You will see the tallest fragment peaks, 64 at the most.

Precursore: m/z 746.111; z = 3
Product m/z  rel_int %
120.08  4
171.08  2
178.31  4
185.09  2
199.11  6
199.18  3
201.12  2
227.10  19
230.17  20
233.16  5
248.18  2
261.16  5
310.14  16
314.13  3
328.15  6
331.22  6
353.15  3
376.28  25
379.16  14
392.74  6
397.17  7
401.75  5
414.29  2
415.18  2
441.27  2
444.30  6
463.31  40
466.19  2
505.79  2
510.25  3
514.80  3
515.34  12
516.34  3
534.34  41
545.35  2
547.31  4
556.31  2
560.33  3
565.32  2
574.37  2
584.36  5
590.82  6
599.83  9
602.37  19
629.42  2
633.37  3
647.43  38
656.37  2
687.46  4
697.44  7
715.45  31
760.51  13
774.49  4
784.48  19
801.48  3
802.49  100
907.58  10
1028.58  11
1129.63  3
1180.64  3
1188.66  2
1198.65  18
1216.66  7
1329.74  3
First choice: [TMT6plex]-TLASLSPETSLFIIASK[TMT6plex]
P(correct): 0.99
Chemical formula: C97[13C]8H176N20[15N]2O30 | Monoisotopic mass: 2235.3132 Da | Share of listed intensity explained: 85% | Backbone bonds with an ion: 15 of 16 | Precursor neutral mass: 2235.311 Da
Peak annotations:
376.28: y1
463.31: y2
534.34: y3
647.43: y4
760.51: y5
907.58: y6
331.22: b1
444.30: b2
515.34: b3
602.37: b4
715.45: b5
802.49: b6
1028.58: b8
1129.63: b9
1216.66: b10
1329.74: b11
516.34: y3-18
629.42: y4-18
545.35: y8-18(2+)
584.36: b4-18
697.44: b5-18
784.48: b6-18
1198.65: b10-18
574.37: a4
687.46: a5
774.49: a6
1188.66: a10
185.09: int SP
199.11: int PE-28
201.12: int SL
227.10: int PE
233.16: int LF-28
261.16: int LF
310.14: int PET-18
314.13: int SPE
328.15: int PET
415.18: int SPET
120.08: imm. F
230.17: whole tag

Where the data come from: The sample originates from Mus musculus. Cleaved with trypsin. Acquired on Orbitrap Fusion Lumos with HCD.